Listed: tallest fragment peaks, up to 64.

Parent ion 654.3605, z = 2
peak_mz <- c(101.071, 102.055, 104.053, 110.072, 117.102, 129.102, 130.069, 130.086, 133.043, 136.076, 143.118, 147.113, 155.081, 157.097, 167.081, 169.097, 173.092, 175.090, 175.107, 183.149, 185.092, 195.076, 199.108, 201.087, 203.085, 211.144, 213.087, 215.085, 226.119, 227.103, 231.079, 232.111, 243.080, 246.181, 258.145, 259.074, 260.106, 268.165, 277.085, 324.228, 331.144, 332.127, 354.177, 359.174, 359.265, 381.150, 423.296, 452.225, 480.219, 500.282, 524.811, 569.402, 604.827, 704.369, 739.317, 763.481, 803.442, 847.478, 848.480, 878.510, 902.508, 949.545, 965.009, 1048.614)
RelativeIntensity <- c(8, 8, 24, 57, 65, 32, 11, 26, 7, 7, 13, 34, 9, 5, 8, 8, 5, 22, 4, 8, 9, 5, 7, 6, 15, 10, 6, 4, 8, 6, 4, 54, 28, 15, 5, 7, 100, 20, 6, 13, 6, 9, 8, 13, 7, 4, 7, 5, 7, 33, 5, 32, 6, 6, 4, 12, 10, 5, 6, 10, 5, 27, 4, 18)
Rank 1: VC(+57.02)VADGHPLLVK
Match probability: 0.99
Chemical formula: C58H98N16O16S
Precursor error: -0.2 ppm
Explained intensity: 54%
Cleavages seen: 9 of 11
Protein match: 3-deoxy-D-manno-octulosonate 8-phosphate phosphatase KdsC (kdsC, B6EMA6)
Location: 137-148
Organism: Aliivibrio salmonicida
Observed mass: 1306.706 Da
Order not shown by the fragments: G6-H7, P8-L9
Explained peaks:
110.072 imm. H
129.102 y(1)-H2O
130.086 y(1)-NH3
133.043 imm. C(cam)
147.113 y(1)
183.149 PL-CO internal
211.144 PL internal
232.111 a(2)
246.181 y(2)
260.106 b(2)
324.228 PLL internal
331.144 C(+57.02)VA internal
359.174 b(3)
359.265 y(3)
381.150 ADGH internal
423.296 PLLV internal
524.811 y(10)++
569.402 y(5)
604.827 y(11)++
739.317 b(7)
763.481 y(7)
878.510 y(8)
949.545 y(9)
1048.614 y(10)

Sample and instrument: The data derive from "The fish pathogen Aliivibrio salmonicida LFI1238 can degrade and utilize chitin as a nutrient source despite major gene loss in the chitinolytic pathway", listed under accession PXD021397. Organism: Aliivibrio salmonicida LFI1238. Recorded for this sample: strain: LFI1238; medium: minimal medium with 1% beta-chitin as sole carbon source; time: mid-exponential phase. The proteins had been digested by trypsin. Data were collected with HCD fragmentation on Q Exactive.